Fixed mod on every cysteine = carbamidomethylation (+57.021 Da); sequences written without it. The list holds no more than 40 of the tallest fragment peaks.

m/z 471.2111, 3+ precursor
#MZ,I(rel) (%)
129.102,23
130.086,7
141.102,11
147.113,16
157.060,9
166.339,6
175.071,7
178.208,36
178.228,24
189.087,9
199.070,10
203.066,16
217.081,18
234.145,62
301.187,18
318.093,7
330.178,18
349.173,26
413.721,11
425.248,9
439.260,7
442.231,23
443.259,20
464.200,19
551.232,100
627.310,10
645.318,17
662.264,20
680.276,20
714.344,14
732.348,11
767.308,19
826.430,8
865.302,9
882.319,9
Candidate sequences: {"K(+114.04)SLSDSESDDSK": "99%"}
Mods: a diglycine remnant of ubiquitin on K1
Error: +0.3 ppm
Backbone bonds with an ion: 10 of 11
Protein match: Chromobox protein homolog 3 (CBX3, Q13185)
Location: 92-103
Species: Homo sapiens
Residues the ladder does not order: K1-S2
Fragment ions: y1-H2O 129.102; y1-NH3 130.086; y1 147.113; SD-CO internal 175.071; SE-CO internal 189.087; SE-H2O internal 199.070; SD internal 203.066; SE internal 217.081; y2 234.145; SDD internal 318.093; b2 330.178; y3 349.173; b3-H2O 425.248; b3 443.259; y4 464.200; y5 551.232; b5-H2O 627.310; b5 645.318; y6-H2O 662.264; y6 680.276; b6-H2O 714.344; b6 732.348; y7 767.308; y8-NH3 865.302; y8 882.319

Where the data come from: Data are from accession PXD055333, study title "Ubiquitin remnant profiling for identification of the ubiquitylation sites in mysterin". This one is from Homo sapiens. The sample: strain: HEK293T; material: cells; genotype: mysterin ATPase mutant (K2426A/K2775A) overexpression; extract: K-ε-GG ubiquitin remnant peptide enrichment. Proteins were subjected to digestion with trypsin. Spectra were acquired by HCD fragmentation; the instrument was Orbitrap Fusion Lumos.